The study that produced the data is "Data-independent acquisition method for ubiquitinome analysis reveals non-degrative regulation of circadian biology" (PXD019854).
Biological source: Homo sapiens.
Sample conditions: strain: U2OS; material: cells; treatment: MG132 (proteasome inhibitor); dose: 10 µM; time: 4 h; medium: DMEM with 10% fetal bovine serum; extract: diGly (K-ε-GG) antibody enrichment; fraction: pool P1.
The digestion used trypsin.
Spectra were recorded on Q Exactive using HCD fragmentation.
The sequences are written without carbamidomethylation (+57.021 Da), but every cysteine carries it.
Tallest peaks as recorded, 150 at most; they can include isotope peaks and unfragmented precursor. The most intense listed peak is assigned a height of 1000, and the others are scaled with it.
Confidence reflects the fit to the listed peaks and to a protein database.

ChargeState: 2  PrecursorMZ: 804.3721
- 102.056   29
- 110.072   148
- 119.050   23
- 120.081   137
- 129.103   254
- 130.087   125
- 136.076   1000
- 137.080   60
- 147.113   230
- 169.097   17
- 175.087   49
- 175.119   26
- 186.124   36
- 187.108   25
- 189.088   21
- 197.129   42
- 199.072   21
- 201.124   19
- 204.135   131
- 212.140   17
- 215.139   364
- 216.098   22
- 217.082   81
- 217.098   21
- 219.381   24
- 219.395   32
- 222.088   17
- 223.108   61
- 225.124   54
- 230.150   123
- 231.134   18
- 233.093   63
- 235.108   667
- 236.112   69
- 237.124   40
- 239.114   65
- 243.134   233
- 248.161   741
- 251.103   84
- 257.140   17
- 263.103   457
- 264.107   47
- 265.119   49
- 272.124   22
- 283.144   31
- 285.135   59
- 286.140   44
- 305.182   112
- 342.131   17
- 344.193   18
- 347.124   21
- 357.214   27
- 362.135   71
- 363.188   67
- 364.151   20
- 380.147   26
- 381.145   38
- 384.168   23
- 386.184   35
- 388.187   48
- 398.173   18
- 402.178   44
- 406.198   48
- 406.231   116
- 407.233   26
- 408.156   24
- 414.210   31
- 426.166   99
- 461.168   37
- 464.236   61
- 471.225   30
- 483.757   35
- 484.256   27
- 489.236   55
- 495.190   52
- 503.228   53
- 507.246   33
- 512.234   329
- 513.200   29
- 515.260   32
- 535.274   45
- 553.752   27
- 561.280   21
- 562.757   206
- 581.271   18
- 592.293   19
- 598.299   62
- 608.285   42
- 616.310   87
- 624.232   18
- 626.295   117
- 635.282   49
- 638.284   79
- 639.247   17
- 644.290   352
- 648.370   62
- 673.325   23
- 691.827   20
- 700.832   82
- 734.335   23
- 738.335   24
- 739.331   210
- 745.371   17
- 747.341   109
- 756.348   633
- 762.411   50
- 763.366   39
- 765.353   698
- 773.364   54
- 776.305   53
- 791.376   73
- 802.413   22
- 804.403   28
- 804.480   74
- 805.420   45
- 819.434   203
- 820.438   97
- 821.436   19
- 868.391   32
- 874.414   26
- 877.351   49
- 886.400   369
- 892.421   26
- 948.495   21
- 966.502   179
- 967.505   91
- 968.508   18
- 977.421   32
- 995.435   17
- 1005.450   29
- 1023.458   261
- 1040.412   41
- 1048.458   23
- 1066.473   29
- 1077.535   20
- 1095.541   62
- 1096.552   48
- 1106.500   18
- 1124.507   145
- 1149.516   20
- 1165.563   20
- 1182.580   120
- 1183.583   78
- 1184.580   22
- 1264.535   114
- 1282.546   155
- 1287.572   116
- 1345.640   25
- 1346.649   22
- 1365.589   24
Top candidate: DFYSEFGNK[+114.0429]TTGK [very strong]
Modifications: a diglycine remnant of ubiquitin on K9 | Calculated mass: 1606.7264 Da | Precursor error: +2.0 ppm | Share of listed intensity explained: 38% | Bonds covered: 11 of 12 | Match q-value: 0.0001 | From protein: Nischarin (NISCH, Q9Y2I1) | Position in protein: 1291-1303 | Protein's organism: Homo sapiens | Neutral mass: 1606.730 Da
Fragment matches: 102.056 imm. E, 120.081 imm. F, 129.103 y1-H2O, 130.087 y1-NH3, 136.076 imm. Y, 137.080 imm. Y 13C, 147.113 y1, 186.124 y2-H2O, 187.108 y2-NH3, 204.135 y2, 235.108 a2, 236.112 a2 13C, 263.103 b2, 264.107 b2 13C, 305.182 y3, 362.135 internal-YSE-H2O, 364.151 internal-SEF, 380.147 internal-YSE, 398.173 a3, 406.231 y4, 407.233 y4 13C, 408.156 b3-H2O, 414.210 internal-GNK[+114.0429], 426.166 b3, 483.757 y8^2, 484.256 y8^2 13C, 495.190 b4-H2O, 513.200 b4, 515.260 internal-GNK[+114.0429]T, 561.280 internal-FGNK[+114.0429], 624.232 b5-H2O, 648.370 y5, 673.325 y11^2, 762.411 y6, 802.413 y7-NH3, 819.434 y7, 820.438 y7 13C, 821.436 y7 13C2, 948.495 y8-H2O, 966.502 y8, 967.505 y8 13C, 968.508 y8 13C2, 1077.535 y9-H2O, 1095.541 y9, 1096.552 y9 13C, 1182.580 y10, 1183.583 y10 13C, 1184.580 y10 13C2, 1345.640 y11, 1346.649 y11 13C